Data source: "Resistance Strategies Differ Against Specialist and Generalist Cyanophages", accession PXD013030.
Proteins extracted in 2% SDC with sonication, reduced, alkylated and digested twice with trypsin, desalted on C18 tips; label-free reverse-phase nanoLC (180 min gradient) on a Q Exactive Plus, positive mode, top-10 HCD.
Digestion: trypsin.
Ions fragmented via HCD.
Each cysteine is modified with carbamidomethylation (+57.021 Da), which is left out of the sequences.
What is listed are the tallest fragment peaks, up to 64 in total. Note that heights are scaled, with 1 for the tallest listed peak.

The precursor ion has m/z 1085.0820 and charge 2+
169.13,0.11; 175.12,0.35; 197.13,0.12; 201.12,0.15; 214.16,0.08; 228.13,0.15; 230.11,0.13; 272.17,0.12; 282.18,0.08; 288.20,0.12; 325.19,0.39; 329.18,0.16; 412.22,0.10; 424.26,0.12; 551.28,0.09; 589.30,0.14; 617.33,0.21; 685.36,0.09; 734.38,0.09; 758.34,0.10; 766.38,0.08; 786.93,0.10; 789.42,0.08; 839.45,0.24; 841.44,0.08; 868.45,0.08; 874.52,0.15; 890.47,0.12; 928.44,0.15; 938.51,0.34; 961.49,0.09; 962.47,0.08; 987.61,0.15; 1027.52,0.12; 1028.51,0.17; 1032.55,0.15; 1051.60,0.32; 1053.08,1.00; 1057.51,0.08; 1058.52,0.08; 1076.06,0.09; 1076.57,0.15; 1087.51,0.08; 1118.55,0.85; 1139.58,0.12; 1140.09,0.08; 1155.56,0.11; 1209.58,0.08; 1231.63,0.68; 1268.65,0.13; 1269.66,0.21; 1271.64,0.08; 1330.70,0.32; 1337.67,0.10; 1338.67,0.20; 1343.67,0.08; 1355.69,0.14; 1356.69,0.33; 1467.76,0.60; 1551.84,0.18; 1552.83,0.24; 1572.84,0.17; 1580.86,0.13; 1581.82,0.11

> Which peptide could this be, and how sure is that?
{"TM(ox)LNLLHVLPAFADEAELR": "90%"}

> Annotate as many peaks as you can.
175.12 y1, 228.13 internal LN, 282.18 internal LPA, 288.20 y2, 412.22 b4-CH4SO, 589.30 b5, 617.33 y5, 685.36 b6-NH3, 734.38 y13²⁺, 839.45 b7, 841.44 b15²⁺, 868.45 b16-NH3²⁺, 874.52 b8-CH4SO, 938.51 b8, 1051.60 b9, 1053.08 precursor-CH4SO²⁺, 1076.06 precursor-H2O²⁺, 1076.57 precursor-NH3²⁺, 1118.55 y10, 1231.63 y11, 1330.70 y12, 1467.76 y13, 1552.83 b14, 1580.86 y14

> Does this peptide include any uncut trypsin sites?
No missed sites.

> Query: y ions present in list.
y1, y2, y5, y10, y11, y12, y13 and y14.